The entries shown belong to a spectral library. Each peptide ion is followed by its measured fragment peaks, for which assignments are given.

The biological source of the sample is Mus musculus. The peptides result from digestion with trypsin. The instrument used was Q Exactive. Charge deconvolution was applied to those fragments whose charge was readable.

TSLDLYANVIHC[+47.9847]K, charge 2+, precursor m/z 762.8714
110.072   42.80 (imm. H)
136.076   25.07 (imm. Y)
139.162   4.19
147.113   6.52 (y1)
159.307   4.46
161.093   28.56 (a2)
171.077   9.44 (b2-H2O)
173.129   17.02 (internal SL-CO)
183.149   5.76
186.088   5.40 (internal AN)
186.123   4.57
189.087   45.75 (b2)
196.081   7.15
201.124   22.47 (internal SL)
229.119   9.16 (internal LD)
251.150   13.96 (internal IH)
284.161   13.32 (b3-H2O)
289.062   10.86 (internal HC[+47.9847])
298.106   28.71 (y2)
302.169   5.19 (b3)
316.151   13.67 (internal SLD)
399.186   8.11 (b4-H2O)
401.747   5.02
401.800   5.75
417.197   23.50 (b4)
435.165   100.00 (y3)
488.784   19.27
530.240   5.29 (y4-H2O)
548.248   33.64 (y4)
679.236   6.73
696.377   83.54
698.369   5.98
784.356   6.81
832.400   9.78 (y7)
1336.232   5.88
1416.770   79.83
1475.420   5.58
Probability: 90%

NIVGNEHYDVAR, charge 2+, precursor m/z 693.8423
104.053   5.61
110.072   40.75 (imm. H)
116.342   4.48
118.727   4.83
120.081   13.81
123.790   4.37
124.112   19.41
129.102   25.76
130.833   4.82
136.076   29.86 (imm. Y)
147.113   7.98
155.117   5.34
167.081   6.55
169.134   99.90
171.149   34.06
175.120   55.37 (y1)
180.102   29.96
183.114   5.17
196.081   5.70
200.139   43.70 (a2)
209.092   7.11
210.747   8.08
212.103   100.00
213.087   11.43
217.137   86.57
220.853   5.08
228.133   14.49 (b2)
245.133   12.89
252.133   5.14
262.085   4.81
283.146   5.62
304.161   38.65
314.173   6.61
325.187   14.56
327.129   13.76
345.224   45.09 (y3)
399.111   10.41
428.251   6.23
449.180   8.21
460.251   16.36 (y4)
629.322   10.44
631.315   5.68
760.374   8.17 (y6)
779.374   8.78
784.287   11.43
815.388   8.84
930.823   5.19
1003.445   8.89 (y8)
1060.463   37.79 (y9)
1089.866   5.68
1146.487   5.86
1159.531   41.80 (y10)
Probability: 99%